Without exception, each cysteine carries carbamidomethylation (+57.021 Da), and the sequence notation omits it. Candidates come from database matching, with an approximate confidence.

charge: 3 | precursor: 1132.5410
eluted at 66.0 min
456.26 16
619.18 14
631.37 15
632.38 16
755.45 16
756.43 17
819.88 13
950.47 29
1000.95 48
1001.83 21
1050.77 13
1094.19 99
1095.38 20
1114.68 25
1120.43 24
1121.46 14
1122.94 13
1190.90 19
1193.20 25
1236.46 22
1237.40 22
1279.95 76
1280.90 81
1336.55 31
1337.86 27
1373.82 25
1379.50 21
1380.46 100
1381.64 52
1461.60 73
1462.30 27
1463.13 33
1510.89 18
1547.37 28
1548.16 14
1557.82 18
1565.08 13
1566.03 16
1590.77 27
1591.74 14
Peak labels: y6 at 632.38; y14 at 1510.89; y15^2 at 819.88; y18^2 at 950.47; y19^2 at 1000.95; y20^2 at 1050.77; y21^2 at 1094.19; y23^2 at 1193.20; y24^2 at 1236.46; y25^2 at 1279.95; y26^2 at 1336.55; y27^2 at 1380.46; y28^2 at 1461.60; y31^2 at 1590.77; b5-NH3 at 456.26; b6-NH3 at 619.18
First choice: QSSGLYSLSSVVSVTSSSQPVTCNVAHPATN[Deamidated]TK isolated at M+1 (confidence 0.30) or Q[Deamidated]SSGLYSLSSVVSVTSSSQ[Deamidated]PVTCNVAHPATNTK (confidence 0.20) or Q[Deamidated]SSGLYSLSSVVSVTSSSQPVTCN[Deamidated]VAHPATNTK (confidence 0.20) or Q[Deamidated]SSGLYSLSSVVSVTSSSQPVTCNVAHPATN[Deamidated]TK (confidence 0.20) or something unlisted (confidence 0.10)

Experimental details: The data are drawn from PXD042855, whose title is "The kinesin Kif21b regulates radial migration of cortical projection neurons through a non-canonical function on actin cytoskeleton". Organism: Mus musculus. Kif21b or control IgG immunoprecipitation from E18 cortex lysate, TCA precipitation, reduction/alkylation, Lys-C/trypsin digestion, C18 desalting; nano-LC C18 90 min gradient, positive DDA top20 CID, injected in triplicate. Recorded for this sample: material: brain cortex; time: embryonic day 18. Cleavage enzyme: trypsin. Which instrument and fragmentation? Orbitrap Exploris 480 and CID. The fragment scans are low resolution (about ±0.5 m/z).